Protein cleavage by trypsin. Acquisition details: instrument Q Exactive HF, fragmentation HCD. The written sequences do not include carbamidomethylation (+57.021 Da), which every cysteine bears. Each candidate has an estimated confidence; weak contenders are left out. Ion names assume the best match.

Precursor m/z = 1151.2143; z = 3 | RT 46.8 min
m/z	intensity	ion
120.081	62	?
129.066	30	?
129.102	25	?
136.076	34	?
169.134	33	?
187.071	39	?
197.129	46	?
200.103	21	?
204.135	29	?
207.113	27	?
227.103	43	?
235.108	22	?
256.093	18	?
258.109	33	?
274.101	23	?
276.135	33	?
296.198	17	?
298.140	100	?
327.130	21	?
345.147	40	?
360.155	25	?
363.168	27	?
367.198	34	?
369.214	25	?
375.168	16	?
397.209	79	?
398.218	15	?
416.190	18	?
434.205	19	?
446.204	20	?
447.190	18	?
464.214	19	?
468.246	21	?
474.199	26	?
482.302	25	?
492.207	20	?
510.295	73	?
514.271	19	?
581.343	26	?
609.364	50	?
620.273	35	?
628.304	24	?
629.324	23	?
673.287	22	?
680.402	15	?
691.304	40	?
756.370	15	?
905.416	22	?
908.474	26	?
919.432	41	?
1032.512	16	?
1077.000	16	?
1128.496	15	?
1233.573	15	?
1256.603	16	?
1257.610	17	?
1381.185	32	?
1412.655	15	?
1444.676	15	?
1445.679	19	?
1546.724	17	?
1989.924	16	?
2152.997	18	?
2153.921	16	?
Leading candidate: unknown